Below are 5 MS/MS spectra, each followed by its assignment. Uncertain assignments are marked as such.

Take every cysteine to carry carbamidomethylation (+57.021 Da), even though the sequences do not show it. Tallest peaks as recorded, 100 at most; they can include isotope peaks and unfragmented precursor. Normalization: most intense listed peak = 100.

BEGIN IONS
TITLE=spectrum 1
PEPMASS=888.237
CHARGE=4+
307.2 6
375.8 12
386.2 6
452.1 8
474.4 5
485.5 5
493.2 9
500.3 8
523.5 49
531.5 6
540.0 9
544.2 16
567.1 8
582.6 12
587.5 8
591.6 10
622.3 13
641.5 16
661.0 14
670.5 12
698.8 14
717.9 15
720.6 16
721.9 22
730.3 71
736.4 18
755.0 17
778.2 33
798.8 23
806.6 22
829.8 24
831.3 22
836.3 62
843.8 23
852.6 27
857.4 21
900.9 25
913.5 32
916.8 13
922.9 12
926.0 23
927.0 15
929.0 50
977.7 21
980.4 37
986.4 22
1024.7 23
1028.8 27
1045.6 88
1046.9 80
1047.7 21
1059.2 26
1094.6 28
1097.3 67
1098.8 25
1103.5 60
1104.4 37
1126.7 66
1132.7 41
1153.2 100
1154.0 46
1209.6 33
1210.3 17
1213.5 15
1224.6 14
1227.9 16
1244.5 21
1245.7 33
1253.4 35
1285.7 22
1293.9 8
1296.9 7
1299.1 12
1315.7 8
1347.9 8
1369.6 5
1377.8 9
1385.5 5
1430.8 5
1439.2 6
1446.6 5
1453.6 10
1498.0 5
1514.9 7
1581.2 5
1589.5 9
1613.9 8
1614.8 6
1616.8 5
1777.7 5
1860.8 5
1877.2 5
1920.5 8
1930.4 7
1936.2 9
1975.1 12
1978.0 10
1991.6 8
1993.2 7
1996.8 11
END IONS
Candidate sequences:
#1 GSLVEDHILIIPIEHLPN(deam)TLVLSPEVESELSR (0.45)
#2 GSLVEDHILIIPIEHLPNTLVLSPEVESELSR selected as M+1 (0.25)
Deamidation and a 13C precursor both add about 1 Da.
Peak annotations (best match): 1153.2 (b21(2+)), 1045.6 (y9), 1046.9 (b19(2+)), 1097.3 (b30(3+)), 1103.5 (b20(2+)), 523.5 (y9(2+)), 1132.7 (y10), 1253.4 (b23(2+)), 1209.6 (b22(2+)), 1245.7 (y11), 900.9 (y24(3+)), 1244.5 (b23-18(2+)), 736.4 (b20(3+)), 698.8 (b19(3+)), 591.6 (y5), 1293.9 (y23(2+)), 567.1 (y10(2+)), 1514.9 (b28-18(2+)), 1877.2 (b17)

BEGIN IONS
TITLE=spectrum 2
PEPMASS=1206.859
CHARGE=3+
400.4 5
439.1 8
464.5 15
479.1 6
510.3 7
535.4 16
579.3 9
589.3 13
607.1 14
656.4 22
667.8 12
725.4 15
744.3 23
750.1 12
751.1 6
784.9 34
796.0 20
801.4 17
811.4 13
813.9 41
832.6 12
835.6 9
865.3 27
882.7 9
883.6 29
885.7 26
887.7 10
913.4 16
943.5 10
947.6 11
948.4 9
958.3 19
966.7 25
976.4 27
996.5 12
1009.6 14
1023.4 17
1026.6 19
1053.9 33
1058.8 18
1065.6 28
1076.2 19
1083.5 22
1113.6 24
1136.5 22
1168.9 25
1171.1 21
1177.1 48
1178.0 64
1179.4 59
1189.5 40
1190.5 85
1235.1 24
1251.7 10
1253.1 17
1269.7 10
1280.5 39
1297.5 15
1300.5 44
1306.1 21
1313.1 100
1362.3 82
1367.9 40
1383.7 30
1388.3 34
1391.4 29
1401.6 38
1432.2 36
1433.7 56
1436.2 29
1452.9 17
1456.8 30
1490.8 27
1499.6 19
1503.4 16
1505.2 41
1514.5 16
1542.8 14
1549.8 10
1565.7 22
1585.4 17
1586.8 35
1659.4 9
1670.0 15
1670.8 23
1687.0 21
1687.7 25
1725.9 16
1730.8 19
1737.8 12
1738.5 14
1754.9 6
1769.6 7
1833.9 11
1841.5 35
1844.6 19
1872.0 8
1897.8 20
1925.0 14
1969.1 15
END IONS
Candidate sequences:
#1 VWSYSTLATSTAWDVTYTAFTNADTDGNDECR (0.90)
Modifications: only the fixed ones
Molecular formula: C156H224N40O58S
Share of listed intensity explained: 8%
Peak annotations: 1177.1 (b21(2+)), 865.3 (y7), 885.7 (b16(2+)), 1585.4 (y14), 1514.5 (y13), 1009.6 (b9), 750.1 (y6), 1269.7 (b23(2+)), 579.3 (y4), 1769.6 (b16), 751.1 (y6 iso1)

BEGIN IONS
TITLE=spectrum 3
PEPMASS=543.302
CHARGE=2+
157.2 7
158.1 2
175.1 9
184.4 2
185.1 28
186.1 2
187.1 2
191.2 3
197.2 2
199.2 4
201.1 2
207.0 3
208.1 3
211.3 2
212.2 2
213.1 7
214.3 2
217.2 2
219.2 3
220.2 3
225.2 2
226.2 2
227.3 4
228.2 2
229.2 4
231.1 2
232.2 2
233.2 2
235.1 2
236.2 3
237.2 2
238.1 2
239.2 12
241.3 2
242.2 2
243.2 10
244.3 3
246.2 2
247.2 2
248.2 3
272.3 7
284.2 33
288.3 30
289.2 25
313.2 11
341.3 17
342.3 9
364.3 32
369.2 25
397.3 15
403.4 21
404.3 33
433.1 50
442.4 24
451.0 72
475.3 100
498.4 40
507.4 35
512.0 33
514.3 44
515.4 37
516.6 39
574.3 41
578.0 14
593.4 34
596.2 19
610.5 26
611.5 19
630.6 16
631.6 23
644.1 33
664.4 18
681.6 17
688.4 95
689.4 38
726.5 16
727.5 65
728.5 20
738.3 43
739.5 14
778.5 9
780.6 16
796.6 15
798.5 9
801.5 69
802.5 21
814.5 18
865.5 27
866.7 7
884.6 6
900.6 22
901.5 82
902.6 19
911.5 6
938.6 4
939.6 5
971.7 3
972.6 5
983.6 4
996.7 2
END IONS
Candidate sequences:
#1 LAVLN(deam)VADNR (0.99)
Modifications: deamidation on N5
Molecular formula: C46H80N14O16
Share of listed intensity explained: 29%
Peak annotations: 475.3 (y4), 901.5 (y8), 574.3 (y5), 689.4 (y6), 593.4 (b6-18), 284.2 (b3), 404.3 (y3), 185.1 (b2), 289.2 (y2), 369.2 (a4), 902.6 (y8 iso1), 664.4 (b7-18), 397.3 (b4), 175.1 (y1), 272.3 (y2-17), 911.5 (b9), 972.6 (y9)

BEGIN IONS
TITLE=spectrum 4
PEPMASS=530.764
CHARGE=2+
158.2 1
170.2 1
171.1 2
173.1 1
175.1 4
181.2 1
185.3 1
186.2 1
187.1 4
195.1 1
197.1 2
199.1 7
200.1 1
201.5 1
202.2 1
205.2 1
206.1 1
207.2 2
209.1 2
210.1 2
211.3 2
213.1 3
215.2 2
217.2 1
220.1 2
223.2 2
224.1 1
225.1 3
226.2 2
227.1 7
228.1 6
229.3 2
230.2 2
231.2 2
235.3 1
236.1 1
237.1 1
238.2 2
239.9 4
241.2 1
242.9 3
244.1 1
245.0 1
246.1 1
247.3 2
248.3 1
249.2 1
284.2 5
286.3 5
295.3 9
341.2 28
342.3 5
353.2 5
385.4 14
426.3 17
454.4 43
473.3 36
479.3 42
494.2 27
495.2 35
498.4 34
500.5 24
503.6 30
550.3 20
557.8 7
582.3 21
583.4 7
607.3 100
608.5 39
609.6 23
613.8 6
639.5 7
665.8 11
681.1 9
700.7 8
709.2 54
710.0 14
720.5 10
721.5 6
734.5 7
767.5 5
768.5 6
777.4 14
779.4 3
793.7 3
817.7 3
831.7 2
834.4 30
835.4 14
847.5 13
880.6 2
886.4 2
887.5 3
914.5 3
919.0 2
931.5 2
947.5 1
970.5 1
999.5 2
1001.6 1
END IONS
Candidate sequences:
#1 (+26)-LSGGLGAGSCR (0.90)
Modifications: an acetaldehyde adduct on the N-terminus
Share of listed intensity explained: 42%
Peak annotations: 607.3 (y6), 454.4 (b5), 479.3 (y4), 834.4 (y9), 341.2 (b4), 582.3 (b7), 550.3 (y5), 426.3 (a5), 777.4 (y8), 835.4 (y9 iso1), 720.5 (y7), 295.3 (y6-18(2+)), 227.1 (b2), 199.1 (a2), 639.5 (b8), 583.4 (b7 iso1), 284.2 (b3), 175.1 (y1), 209.1 (b2-18)

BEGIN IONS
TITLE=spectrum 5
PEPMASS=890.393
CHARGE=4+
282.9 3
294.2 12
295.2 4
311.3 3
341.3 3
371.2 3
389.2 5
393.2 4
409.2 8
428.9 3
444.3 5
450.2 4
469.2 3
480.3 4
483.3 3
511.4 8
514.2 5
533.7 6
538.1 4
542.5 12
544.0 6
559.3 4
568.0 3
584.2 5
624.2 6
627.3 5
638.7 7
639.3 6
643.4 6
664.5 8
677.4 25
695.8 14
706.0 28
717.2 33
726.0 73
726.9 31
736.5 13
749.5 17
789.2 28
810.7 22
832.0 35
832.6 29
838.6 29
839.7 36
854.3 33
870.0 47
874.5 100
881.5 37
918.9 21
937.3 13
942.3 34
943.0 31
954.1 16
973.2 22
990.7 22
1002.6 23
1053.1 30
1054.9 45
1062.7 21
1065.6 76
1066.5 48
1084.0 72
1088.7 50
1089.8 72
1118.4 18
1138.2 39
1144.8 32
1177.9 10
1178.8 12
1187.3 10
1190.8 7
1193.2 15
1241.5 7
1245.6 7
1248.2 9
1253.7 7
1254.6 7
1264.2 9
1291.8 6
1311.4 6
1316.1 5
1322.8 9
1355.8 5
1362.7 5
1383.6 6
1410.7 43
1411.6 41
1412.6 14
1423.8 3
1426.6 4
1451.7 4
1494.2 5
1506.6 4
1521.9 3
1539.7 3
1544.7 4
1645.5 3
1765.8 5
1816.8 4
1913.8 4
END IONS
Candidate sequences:
#1 KEQWAGSYDNRN(deam)GNM(ox)NHKPQYPHSYEDFK selected as M+1 (0.30)
#2 KEQWAGSYDNRNGNM(ox)N(deam)HKPQYPHSYEDFK selected as M+1 (0.25)
Peak annotations (best match): 1065.6 (b9 or b18-18(2+)), 726.0 (b12(2+)), 1054.9 (y17(2+)), 1410.7 (y11), 1411.6 (y11 iso1), 832.0 (y20(3+)), 942.3 (b16(2+)), 838.6 (y13(2+)), 706.0 (y11(2+)), 294.2 (y2), 1187.3 (b20(2+)), 409.2 (y3), 643.4 (b5), 538.1 (y4)

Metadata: The specimen is from Arabidopsis thaliana. The peptides come from proteins digested with trypsin. Spectra were acquired on LTQ Orbitrap Velos. Fragment masses are of low resolution, good to about 0.5 m/z.